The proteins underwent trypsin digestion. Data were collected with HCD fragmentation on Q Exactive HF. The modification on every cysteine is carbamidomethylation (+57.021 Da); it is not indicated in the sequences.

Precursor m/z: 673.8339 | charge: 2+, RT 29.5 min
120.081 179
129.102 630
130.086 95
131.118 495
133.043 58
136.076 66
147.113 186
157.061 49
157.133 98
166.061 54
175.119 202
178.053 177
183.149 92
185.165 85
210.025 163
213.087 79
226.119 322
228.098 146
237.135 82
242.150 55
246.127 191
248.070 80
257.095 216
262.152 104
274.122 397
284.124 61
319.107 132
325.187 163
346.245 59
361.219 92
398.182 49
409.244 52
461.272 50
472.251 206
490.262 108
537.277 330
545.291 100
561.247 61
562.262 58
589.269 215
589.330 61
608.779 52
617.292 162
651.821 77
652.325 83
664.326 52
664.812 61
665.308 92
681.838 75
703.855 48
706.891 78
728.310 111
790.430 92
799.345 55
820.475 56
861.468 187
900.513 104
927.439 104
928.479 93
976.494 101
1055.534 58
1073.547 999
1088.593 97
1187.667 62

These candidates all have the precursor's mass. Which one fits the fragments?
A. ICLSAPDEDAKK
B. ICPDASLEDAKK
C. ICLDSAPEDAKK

B - ICPDASLEDAKK. Matching b and y ions: 7 for A, 10 for B and 8 for C.

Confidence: very high, 99%
Peak identities:
| m/z | ion |
|---|---|
| 147.113 | y1 |
| 346.245 | y3 |
| 461.272 | y4 |
| 790.430 | y7 |
| 861.468 | y8 |
| 976.494 | y9 |
| 1073.547 | y10 |
| 537.277 | y10(2+) |
| 617.292 | y11(2+) |
| 274.122 | b2 |
| 129.102 | y1-18 |
| 130.086 | y1-17 |
| 1055.534 | y10-18 |
| 608.779 | y11-17(2+) |
| 246.127 | a2 |
| 284.124 | internal PDA |
| 133.043 | imm C(cam) |